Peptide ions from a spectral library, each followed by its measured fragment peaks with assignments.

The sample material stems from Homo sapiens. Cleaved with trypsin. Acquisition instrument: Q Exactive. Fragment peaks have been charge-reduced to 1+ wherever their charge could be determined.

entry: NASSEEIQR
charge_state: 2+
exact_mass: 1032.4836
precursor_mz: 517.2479
mz: [140.0688, 141.0641, 147.1109, 155.0795, 158.0914, 159.0748, 168.0634, 169.0580, 175.1176, 183.1221, 185.0893, 186.0614, 186.0858, 199.0698, 203.1004, 213.0841, 215.1365, 231.0951, 232.1383, 239.1105, 242.1475, 253.0913, 257.1576, 272.1580, 273.1154, 288.2005, 303.1714, 303.2018, 305.1785, 343.2290, 371.2263, 385.2148, 394.1935, 402.2353, 404.6293, 416.1533, 416.2590, 422.1452, 441.1501, 442.2344, 444.7254, 485.7215, 508.2373, 545.2982, 562.2542, 593.2994, 630.7383, 631.2465, 645.2868, 674.3446, 714.2419, 737.7130, 761.3715, 825.2772, 830.3984, 848.4024, 897.4702, 899.2974, 919.4422, 929.4269, 1016.5096, 1034.5251, 1253.5011, 1317.5015]
intensity: [5.2, 5.4, 11.7, 2.9, 37.8, 3.4, 3.4, 2.8, 28.0, 2.7, 2.7, 5.4, 26.7, 2.6, 29.4, 2.9, 2.9, 13.3, 5.6, 3.0, 2.8, 5.3, 3.2, 9.8, 3.9, 24.7, 3.5, 3.7, 3.8, 3.1, 3.5, 9.7, 3.5, 2.8, 3.2, 2.7, 10.7, 17.1, 5.3, 3.3, 2.7, 2.9, 3.1, 12.7, 8.7, 3.9, 3.7, 3.7, 3.6, 5.7, 9.7, 2.9, 52.5, 16.5, 3.1, 100.0, 4.6, 26.6, 4.2, 16.9, 7.7, 55.2, 19.4, 24.3]
ion: [null, "int. AS-H2O", null, null, "a2", "int. AS", null, "b2-NH3", "y1", null, null, null, "b2", null, null, null, null, null, null, null, "int. IQ", null, null, null, "b3", null, "y2", null, null, null, null, null, null, null, null, null, "y3", null, null, null, null, null, "precursor-H2O++", "y4", null, null, null, null, null, "y5", null, null, "y6", null, "y7-H2O", "y7", null, null, "y8", null, null, null, null, null]
Assignment confidence: firm